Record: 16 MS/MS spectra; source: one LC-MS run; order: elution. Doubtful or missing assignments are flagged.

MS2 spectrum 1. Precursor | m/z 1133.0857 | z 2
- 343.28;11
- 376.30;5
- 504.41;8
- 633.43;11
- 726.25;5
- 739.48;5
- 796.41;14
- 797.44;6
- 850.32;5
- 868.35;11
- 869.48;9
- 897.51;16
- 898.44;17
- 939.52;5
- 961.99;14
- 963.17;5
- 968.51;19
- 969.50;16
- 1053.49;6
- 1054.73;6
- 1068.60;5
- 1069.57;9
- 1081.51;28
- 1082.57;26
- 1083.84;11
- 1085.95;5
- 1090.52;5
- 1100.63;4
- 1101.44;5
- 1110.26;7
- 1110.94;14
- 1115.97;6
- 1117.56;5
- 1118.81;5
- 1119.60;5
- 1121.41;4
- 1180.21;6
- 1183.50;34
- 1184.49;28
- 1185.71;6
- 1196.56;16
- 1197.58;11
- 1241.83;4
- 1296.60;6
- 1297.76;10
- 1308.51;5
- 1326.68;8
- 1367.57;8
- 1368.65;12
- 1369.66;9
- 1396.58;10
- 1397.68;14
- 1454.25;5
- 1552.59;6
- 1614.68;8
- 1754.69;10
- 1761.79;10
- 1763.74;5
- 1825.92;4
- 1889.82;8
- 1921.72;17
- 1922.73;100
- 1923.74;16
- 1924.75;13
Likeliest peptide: (tmt)-LPAC(nem)EAEDLATYEQK(tmt) via the M+1 peak
ID confidence: 90%
Other contenders: (tmt)-LPAC(nem)EAEDLATYEQ(deam)K(tmt) [10%]
Either deamidation, or the instrument picked a heavier isotope.
Explained intensity: 40%
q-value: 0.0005
Protein's organism: Mus musculus
Ions assigned (first sequence):
  376.30 y1
  504.41 y2
  633.43 y3
  796.41 y4
  897.51 y5
  968.51 y6
  1081.51 y7
  1196.56 y8
  1396.58 y10
  1921.72 y14
  343.28 b1
  739.48 b4
  868.35 b5
  939.52 b6
  1068.60 b7
  1183.50 b8
  1296.60 b9
  1367.57 b10
  1308.51 y9-NH3
  850.32 b5-H2O
  1614.68 b12-NH3
  797.44 y4 iso1
  1184.49 b8 iso1
  1197.58 y8 iso1

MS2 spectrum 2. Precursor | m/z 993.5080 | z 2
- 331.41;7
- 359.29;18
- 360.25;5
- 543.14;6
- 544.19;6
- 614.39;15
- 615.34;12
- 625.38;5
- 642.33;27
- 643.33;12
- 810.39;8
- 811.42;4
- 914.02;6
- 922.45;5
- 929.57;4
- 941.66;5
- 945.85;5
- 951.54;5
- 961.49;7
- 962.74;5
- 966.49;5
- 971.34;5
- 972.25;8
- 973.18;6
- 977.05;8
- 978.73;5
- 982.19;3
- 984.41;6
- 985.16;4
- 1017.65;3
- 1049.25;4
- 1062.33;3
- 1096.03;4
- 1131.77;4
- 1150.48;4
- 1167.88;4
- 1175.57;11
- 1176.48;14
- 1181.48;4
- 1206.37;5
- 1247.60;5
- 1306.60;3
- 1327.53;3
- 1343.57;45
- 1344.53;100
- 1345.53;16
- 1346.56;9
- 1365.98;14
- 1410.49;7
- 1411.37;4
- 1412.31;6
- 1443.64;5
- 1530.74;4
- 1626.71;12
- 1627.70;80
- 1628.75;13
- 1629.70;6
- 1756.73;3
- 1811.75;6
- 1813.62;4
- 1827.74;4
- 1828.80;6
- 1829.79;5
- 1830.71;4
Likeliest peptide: (tmt)-EPSVPAPC(nem)AVSAAFER via the M+1 peak
ID confidence: 50%
Ions assigned:
  1175.57 y10
  1343.57 y12
  1626.71 y15
  359.29 b1
  543.14 b3
  642.33 b4
  810.39 b6
  614.39 a4
  360.25 b1 iso1
  643.33 b4 iso1
  811.42 b6 iso1

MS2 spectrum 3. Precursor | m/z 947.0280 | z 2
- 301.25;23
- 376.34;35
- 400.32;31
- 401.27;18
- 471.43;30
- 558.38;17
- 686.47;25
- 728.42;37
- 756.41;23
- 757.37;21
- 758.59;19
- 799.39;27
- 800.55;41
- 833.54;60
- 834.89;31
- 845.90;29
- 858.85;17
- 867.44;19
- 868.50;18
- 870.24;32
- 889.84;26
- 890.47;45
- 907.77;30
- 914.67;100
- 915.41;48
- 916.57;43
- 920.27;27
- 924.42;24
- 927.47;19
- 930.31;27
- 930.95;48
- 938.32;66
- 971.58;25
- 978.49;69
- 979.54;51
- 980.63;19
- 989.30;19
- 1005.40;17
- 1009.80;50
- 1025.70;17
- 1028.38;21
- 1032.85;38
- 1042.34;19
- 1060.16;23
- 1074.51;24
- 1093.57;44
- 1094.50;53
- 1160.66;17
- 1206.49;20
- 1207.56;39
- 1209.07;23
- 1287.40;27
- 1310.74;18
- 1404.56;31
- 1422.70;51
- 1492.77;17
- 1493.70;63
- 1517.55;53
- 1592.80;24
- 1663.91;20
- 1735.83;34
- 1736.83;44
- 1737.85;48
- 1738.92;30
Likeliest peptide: (tmt)-AVASQLDC(nem)NFLK(tmt) via the M+1 peak
ID confidence: 55%
Other contenders: (tmt)-AVASQLDC(nem)N(deam)FLK(tmt) [40%]
Either deamidation, or the instrument picked a heavier isotope.
Protein's organism: Mus musculus
Ions assigned (first sequence):
  376.34 y1
  978.49 y5
  1093.57 y6
  1206.49 y7
  1492.77 y10
  301.25 b1
  400.32 b2
  471.43 b3
  558.38 b4
  686.47 b5
  799.39 b6
  914.67 b7
  979.54 y5 iso1

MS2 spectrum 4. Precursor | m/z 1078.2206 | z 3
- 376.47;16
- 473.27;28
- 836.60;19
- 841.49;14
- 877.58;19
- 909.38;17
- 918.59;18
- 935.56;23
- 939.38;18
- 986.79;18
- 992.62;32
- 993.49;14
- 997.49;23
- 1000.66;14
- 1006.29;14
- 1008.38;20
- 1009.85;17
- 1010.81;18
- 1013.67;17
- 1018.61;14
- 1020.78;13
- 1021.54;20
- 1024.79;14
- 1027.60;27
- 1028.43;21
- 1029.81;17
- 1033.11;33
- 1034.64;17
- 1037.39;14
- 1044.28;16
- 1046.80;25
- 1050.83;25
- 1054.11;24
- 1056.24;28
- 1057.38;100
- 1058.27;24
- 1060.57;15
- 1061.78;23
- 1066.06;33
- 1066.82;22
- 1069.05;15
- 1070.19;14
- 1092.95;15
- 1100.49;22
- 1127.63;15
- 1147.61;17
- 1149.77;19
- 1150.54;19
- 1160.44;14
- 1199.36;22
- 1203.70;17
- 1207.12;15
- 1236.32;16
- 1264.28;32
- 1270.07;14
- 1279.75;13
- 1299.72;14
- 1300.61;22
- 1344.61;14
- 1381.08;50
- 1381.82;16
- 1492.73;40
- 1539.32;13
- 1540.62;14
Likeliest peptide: unassigned

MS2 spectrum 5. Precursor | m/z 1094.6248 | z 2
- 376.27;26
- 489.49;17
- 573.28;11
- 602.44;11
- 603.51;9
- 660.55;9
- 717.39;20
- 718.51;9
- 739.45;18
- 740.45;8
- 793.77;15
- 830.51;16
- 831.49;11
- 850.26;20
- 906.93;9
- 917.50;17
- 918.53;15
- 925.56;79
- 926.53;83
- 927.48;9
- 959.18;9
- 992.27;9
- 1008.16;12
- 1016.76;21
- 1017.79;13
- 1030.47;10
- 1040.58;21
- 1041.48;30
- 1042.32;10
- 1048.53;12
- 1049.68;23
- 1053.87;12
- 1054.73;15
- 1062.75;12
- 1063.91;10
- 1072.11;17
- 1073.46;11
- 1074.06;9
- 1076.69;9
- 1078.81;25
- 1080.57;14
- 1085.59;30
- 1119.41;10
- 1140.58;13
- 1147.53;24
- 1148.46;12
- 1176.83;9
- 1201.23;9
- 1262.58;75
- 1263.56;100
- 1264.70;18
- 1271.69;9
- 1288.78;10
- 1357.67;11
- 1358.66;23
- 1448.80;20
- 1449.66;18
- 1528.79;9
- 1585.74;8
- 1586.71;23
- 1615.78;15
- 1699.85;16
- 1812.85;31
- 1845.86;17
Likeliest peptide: (tmt)-LTESGLSMVDWHLIK(tmt) via the M+1 peak
ID confidence: 99%
Explained intensity: 40%
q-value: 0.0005
Protein's organism: Mus musculus
Ions assigned:
  376.27 y1
  489.49 y2
  602.44 y3
  739.45 y4
  925.56 y5
  1040.58 y6
  1357.67 y9
  573.28 b3
  717.39 b5
  830.51 b6
  917.50 b7
  1048.53 b8
  1147.53 b9
  1262.58 b10
  1448.80 b11
  1585.74 b12
  1030.47 b8-H2O
  1085.59 prec-H2O(2+)
  718.51 b5 iso1
  740.45 y4 iso1
  831.49 b6 iso1
  1148.46 b9 iso1
  1449.66 b11 iso1

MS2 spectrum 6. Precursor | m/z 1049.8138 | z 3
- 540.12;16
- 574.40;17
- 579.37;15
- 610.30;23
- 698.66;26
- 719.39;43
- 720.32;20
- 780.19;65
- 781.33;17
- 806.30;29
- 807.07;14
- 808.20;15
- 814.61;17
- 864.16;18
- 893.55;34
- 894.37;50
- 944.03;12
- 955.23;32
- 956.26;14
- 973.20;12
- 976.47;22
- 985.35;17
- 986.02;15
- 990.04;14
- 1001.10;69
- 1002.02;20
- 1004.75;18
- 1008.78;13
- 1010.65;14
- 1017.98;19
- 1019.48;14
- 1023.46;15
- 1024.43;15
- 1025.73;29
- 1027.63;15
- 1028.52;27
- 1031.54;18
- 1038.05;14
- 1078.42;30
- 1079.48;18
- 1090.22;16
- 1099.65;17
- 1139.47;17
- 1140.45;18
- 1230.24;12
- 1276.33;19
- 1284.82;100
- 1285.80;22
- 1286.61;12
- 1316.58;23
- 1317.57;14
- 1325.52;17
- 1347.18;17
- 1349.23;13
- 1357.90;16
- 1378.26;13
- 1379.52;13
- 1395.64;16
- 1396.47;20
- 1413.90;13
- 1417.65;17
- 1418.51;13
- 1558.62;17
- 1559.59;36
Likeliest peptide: (tmt)-EAQNTC(nem)AMLTTFNEVDMSNIQEM(ox)R via the M+1 peak
ID confidence: 85%
Explained intensity: 25%
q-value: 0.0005
Protein's organism: Mus musculus
Ions assigned:
  579.37 y4
  806.30 y6
  893.55 y7
  1024.43 y8
  1139.47 y9
  1038.05 y17(2+)
  1316.58 b9
  1417.65 b10
  955.23 b14(2+)
  1004.75 b15(2+)
  1284.82 b20(2+)
  1317.57 b9 iso1
  1418.51 b10 iso1

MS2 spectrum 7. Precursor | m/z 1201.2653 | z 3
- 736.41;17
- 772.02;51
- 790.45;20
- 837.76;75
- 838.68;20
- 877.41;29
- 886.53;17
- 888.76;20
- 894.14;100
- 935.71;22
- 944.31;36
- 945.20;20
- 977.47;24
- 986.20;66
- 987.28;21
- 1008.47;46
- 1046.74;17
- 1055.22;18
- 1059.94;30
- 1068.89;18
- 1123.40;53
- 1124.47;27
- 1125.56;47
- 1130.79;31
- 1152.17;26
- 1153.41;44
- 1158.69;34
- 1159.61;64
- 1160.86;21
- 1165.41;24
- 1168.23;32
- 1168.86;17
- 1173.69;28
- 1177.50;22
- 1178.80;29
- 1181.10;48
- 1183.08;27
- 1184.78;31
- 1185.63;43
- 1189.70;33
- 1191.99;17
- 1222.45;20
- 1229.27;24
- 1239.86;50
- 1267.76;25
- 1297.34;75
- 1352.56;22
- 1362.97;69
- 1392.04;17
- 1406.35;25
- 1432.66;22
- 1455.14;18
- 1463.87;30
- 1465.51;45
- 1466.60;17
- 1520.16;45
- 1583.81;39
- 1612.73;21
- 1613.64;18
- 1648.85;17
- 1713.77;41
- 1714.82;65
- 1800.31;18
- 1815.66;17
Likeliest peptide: (tmt)-LK(tmt)EAQNTC(nem)AMLTTFNEVDMSNIQEMR via the M+1 peak
ID confidence: 98%
Explained intensity: 45%
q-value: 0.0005
Protein's organism: Mus musculus
Ions assigned:
  790.45 y6
  877.41 y7
  1008.47 y8
  1123.40 y9
  1222.45 y10
  1465.51 y12
  1612.73 y13
  736.41 b8(2+)
  772.02 b9(2+)
  837.76 b10(2+)
  894.14 b11(2+)
  1068.89 b14(2+)
  1125.56 b15(2+)
  1239.86 b17(2+)
  1297.34 b18(2+)
  1362.97 b19(2+)
  1406.35 b20(2+)
  1520.16 b22(2+)
  1583.81 b23(2+)
  1713.77 y14 or b25(2+)
  1124.47 y9 iso1
  1466.60 y12 iso1
  1613.64 y13 iso1

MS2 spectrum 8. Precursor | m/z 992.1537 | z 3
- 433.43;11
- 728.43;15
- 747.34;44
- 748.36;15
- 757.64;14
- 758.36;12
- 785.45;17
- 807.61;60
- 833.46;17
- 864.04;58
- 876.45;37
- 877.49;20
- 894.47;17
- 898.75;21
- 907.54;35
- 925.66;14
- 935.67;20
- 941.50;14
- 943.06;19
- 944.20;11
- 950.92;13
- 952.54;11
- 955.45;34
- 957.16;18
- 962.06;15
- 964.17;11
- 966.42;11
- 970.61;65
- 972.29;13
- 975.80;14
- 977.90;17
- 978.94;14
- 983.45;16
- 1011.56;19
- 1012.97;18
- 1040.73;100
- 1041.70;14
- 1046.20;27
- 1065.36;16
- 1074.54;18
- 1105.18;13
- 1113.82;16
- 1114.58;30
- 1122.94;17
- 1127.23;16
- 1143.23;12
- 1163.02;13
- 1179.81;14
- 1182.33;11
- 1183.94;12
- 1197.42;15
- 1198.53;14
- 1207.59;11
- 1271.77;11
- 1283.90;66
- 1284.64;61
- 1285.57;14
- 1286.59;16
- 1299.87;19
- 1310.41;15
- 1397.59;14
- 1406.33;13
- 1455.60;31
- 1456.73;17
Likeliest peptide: (tmt)-GYDYGPQ(deam)FQGIC(nem)EATLEGEQGK(tmt)
ID confidence: 60%
Other contenders: (tmt)-GYDYGPQFQ(deam)GIC(nem)EATLEGEQGK(tmt) [20%]
Too few site-determining ions to place the modification firmly.
Ions assigned (first sequence):
  433.43 y2
  747.34 y5
  876.45 y6
  728.43 b4
  785.45 b5
  1011.56 b7
  1286.59 b9
  907.54 b13(2+)
  943.06 b14(2+)
  1114.58 b17(2+)
  1143.23 b18(2+)
  1207.59 b19(2+)
  1271.77 b20(2+)
  807.61 y12-H2O(2+)
  748.36 y5 iso1
  877.49 y6 iso1

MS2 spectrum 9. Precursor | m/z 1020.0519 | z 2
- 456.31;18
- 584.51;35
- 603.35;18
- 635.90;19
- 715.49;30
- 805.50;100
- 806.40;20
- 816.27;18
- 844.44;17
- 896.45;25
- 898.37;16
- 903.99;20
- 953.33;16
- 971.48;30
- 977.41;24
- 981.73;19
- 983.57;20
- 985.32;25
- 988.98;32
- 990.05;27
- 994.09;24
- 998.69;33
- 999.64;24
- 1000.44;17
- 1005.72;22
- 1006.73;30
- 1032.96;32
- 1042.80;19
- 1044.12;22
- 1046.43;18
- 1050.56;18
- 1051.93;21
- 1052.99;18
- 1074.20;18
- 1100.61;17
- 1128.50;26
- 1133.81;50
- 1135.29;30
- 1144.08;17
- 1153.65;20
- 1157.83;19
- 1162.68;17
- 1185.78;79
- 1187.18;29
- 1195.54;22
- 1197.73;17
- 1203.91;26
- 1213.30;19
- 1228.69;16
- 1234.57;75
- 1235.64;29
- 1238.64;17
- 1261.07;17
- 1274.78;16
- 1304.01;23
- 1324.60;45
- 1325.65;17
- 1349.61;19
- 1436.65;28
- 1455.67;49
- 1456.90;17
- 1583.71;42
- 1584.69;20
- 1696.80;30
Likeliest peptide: (tmt)-LLFSDVYQEMPAQLR
ID confidence: 99%
Explained intensity: 36%
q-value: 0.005
Protein's organism: Mus musculus
Ions assigned:
  584.51 y5
  715.49 y6
  844.44 y7
  1234.57 y10
  1349.61 y11
  1436.65 y12
  1583.71 y13
  1696.80 y14
  456.31 b2
  603.35 b3
  805.50 b5
  1195.54 b8
  1324.60 b9
  1455.67 b10
  806.40 b5 iso1
  1235.64 y10 iso1
  1325.65 b9 iso1
  1584.69 y13 iso1

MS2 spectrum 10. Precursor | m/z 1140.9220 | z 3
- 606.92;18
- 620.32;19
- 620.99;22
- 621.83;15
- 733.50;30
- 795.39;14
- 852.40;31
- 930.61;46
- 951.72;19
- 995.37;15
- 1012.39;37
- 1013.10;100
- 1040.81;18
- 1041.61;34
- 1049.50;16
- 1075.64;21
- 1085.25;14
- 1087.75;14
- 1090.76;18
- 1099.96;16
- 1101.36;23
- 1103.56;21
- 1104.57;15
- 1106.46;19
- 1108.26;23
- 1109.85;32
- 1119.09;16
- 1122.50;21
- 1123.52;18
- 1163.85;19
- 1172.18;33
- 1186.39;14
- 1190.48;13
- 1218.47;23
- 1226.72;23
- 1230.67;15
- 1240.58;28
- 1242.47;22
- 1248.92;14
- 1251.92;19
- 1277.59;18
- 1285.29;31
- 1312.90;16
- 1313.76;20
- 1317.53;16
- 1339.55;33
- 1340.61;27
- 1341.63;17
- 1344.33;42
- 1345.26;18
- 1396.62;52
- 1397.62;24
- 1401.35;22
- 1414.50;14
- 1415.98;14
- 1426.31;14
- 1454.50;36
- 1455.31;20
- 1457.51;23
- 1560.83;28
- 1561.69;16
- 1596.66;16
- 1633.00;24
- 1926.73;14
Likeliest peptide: (tmt)-GPEGPQGPPGHVGPPGPDEC(nem)EILDIIMK(tmt) via the M+1 peak
ID confidence: 90%
Explained intensity: 41%
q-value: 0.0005
Protein's organism: Mus musculus
Ions assigned:
  620.32 y3
  733.50 y4
  1560.83 y10
  1012.39 y15(2+)
  1090.76 y17(2+)
  1454.50 y25(2+)
  795.39 b6
  852.40 b7
  1103.56 b10
  1240.58 b11
  620.99 b11(2+)
  1339.55 b12
  1396.62 b13
  930.61 b18(2+)
  995.37 b19(2+)
  1344.33 b24(2+)
  1457.51 b26(2+)
  1099.96 b20-H2O(2+)
  1277.59 b23-H2O(2+)
  1104.57 b10 iso1
  1340.61 b12 iso1
  1397.62 b13 iso1
  1561.69 y10 iso1

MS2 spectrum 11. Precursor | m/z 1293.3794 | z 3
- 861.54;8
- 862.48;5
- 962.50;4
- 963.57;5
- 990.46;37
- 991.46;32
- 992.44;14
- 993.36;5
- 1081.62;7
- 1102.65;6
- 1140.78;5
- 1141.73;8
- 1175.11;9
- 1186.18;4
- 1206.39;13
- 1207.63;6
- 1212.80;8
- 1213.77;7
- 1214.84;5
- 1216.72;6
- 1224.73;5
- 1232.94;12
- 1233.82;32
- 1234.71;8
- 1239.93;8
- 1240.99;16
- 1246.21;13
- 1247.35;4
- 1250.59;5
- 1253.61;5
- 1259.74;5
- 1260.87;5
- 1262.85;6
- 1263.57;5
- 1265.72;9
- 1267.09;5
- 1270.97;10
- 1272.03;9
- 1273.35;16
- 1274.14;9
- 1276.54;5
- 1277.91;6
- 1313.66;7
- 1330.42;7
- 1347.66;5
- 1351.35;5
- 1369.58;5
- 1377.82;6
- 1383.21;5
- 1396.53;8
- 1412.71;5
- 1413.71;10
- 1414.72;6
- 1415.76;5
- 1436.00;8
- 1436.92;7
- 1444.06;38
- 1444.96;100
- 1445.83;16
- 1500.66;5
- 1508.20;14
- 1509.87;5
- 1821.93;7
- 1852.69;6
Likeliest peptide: (tmt)-TENSSLEPPEVPSPILQNEAALEVLQESIK(tmt)R via the M+2 peak
ID confidence: 90%
Explained intensity: 21%
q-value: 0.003
Protein's organism: Mus musculus
Ions assigned:
  1102.65 y7
  1140.78 y18(2+)
  1232.94 y20(2+)
  990.46 b7
  1313.66 b10
  1412.71 b11
  1509.87 b12
  1081.62 b18(2+)
  1175.11 y19-H2O(2+)
  1444.06 y10 or y24(2+)
  1508.20 b26(2+) or y25(2+)

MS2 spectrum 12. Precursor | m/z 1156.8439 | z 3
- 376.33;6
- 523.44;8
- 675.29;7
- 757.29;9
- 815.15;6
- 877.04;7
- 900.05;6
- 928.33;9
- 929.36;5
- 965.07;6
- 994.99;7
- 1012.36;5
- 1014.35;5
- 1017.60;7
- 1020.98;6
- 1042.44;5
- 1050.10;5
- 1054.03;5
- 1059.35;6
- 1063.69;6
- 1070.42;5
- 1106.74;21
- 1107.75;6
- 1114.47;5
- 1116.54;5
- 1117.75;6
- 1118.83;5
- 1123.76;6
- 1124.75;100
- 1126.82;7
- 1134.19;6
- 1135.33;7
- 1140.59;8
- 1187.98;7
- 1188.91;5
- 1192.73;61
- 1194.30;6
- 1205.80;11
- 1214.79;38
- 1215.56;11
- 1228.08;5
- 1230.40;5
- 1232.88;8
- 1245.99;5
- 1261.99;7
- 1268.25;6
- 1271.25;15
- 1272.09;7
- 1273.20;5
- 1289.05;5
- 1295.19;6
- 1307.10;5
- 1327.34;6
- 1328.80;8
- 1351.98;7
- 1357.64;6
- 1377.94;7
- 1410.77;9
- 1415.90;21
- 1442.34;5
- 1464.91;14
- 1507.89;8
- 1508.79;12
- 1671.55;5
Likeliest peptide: C(nem)EDC(nem)GGLLSEGDNQGC(nem)YPLDGHILC(nem)K(tmt)
ID confidence: 90%
Explained intensity: 19%
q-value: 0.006
Protein's organism: Mus musculus
Ions assigned:
  376.33 y1
  757.29 y10(2+)
  1106.74 y16(2+)
  1214.79 y18(2+)
  1271.25 y19(2+)
  815.15 b6
  928.33 b7
  1671.55 b14
  1205.80 y18-H2O(2+)
  929.36 b7 iso1

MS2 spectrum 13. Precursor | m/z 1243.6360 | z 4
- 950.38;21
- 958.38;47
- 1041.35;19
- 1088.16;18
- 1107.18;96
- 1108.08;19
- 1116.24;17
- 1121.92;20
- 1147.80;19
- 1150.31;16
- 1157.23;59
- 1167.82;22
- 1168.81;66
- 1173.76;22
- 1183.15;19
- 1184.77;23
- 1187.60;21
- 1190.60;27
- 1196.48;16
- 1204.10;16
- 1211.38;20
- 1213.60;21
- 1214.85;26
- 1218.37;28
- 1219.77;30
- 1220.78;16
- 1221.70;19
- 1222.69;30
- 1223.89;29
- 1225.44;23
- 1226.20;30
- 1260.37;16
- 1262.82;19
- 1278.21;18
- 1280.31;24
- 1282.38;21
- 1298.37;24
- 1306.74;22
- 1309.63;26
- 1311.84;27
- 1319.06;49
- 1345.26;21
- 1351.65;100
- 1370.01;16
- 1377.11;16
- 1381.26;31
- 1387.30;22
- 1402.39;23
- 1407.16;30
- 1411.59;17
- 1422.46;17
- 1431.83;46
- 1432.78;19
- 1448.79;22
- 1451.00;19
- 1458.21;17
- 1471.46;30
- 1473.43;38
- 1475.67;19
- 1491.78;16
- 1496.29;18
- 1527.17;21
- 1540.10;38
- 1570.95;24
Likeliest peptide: no reliable match

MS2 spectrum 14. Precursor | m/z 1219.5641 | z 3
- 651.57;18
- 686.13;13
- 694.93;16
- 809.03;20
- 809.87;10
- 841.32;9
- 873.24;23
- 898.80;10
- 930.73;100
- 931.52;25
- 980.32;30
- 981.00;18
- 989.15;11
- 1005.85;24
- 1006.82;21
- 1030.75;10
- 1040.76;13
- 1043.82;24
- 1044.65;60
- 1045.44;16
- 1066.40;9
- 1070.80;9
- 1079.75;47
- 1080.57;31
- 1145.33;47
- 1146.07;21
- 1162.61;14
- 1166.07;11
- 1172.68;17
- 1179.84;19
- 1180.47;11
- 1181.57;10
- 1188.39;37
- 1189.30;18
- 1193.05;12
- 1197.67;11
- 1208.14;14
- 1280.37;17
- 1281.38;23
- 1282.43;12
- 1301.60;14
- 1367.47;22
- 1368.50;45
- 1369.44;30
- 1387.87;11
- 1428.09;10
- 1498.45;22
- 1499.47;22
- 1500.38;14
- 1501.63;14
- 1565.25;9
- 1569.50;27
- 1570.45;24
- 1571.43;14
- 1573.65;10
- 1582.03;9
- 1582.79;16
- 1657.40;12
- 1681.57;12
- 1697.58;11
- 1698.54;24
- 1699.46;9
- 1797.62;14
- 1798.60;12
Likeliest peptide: (tmt)-DVK(tmt)EELESINEDVQAMSSC(nem)C(nem)QDMTSR via the M+1 peak
ID confidence: 50%
Other contenders: (tmt)-DVK(tmt)EELESIN(deam)EDVQAMSSC(nem)C(nem)QDMTSR [45%]
Either deamidation, or the instrument picked a heavier isotope.
Protein's organism: Mus musculus
Ions assigned (first sequence):
  1280.37 y9
  1367.47 y10
  1498.45 y11
  1569.50 y12
  1697.58 y13
  898.80 y14(2+)
  1428.09 y23(2+)
  1172.68 b6
  1301.60 b7
  651.57 b7(2+)
  694.93 b8(2+)
  1501.63 b9
  873.24 b11(2+)
  980.32 b13(2+)
  1079.75 b15(2+)
  1145.33 b16(2+)
  1188.39 b17(2+)
  1582.03 b22(2+)
  930.73 b12(2+) or b4
  1499.47 y11 iso1
  1570.45 y12 iso1

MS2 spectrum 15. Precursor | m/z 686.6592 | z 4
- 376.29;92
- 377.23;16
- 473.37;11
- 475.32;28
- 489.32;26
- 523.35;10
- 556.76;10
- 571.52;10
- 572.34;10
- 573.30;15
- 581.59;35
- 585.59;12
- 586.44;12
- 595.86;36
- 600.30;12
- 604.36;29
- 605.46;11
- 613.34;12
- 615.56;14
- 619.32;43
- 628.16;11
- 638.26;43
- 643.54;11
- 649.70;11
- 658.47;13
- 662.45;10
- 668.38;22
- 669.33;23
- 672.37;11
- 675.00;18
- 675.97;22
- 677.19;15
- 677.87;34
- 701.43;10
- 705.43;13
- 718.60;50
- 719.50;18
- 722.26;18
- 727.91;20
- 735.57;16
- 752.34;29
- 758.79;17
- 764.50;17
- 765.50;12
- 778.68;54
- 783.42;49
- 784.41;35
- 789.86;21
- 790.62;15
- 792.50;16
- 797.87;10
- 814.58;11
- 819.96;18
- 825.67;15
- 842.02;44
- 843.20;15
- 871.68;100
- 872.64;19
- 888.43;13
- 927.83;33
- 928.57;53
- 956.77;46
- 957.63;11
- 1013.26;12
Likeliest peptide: (tmt)-QIK(tmt)QEVEELWIGLNDLK(tmt) via the M+1 peak
ID confidence: 98%
Explained intensity: 34%
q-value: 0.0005
Protein's organism: Mus musculus
Ions assigned:
  376.29 y1
  489.32 y2
  604.36 y3
  718.60 y4
  888.43 y6
  778.68 b9(2+)
  871.68 b10(2+)
  927.83 b11(2+)
  1013.26 b13(2+)
  701.43 y4-NH3
  956.77 b12(2+) or b4
  377.23 y1 iso1
  605.46 y3 iso1
  719.50 y4 iso1

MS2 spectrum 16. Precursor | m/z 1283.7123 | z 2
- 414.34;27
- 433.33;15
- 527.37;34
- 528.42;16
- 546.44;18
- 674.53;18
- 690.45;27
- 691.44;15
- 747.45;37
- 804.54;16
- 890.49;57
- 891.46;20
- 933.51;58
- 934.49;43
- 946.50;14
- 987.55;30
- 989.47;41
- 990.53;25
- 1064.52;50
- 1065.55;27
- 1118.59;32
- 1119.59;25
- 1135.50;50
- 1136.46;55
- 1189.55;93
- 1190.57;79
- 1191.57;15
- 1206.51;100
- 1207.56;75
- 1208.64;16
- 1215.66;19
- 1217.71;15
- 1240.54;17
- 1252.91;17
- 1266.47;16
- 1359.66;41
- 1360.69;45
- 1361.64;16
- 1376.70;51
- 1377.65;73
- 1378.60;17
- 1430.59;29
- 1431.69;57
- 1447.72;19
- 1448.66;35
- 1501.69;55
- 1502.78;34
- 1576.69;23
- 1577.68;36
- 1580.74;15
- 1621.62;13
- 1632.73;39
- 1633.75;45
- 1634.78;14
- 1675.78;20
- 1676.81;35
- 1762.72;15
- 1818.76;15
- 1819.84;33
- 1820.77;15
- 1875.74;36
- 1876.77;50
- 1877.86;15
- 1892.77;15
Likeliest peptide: (tmt)-ALIYGGEMAAAVAEVSEQLGK(tmt) via the M+1 peak
ID confidence: 99%
Explained intensity: 69%
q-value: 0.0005
Protein's organism: Mus musculus
Ions assigned:
  433.33 y2
  546.44 y3
  674.53 y4
  890.49 y6
  989.47 y7
  1118.59 y8
  1189.55 y9
  1359.66 y11
  1430.59 y12
  1501.69 y13
  1632.73 y14
  1818.76 y16
  1875.74 y17
  414.34 b2
  527.37 b3
  690.45 b4
  747.45 b5
  804.54 b6
  933.51 b7
  1064.52 b8
  1135.50 b9
  1206.51 b10
  1376.70 b12
  1447.72 b13
  1576.69 b14
  1675.78 b15
  1762.72 b16
  691.44 b4 iso1
  891.46 y6 iso1
  934.49 b7 iso1
  990.53 y7 iso1
  1065.55 b8 iso1
  1119.59 y8 iso1
  1190.57 y9 iso1
  1207.56 b10 iso1
  1502.78 y13 iso1
  1633.75 y14 iso1
  1876.77 y17 iso1

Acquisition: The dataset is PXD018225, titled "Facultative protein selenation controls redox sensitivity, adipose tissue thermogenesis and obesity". Organism: Mus musculus. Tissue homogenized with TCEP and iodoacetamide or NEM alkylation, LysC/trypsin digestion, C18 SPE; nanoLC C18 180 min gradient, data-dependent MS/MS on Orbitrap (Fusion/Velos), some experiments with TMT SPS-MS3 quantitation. The proteins were cleaved with trypsin. Which instrument and fragmentation? LTQ Orbitrap Velos and CID. Fragment masses are of low resolution, good to about 0.5 m/z.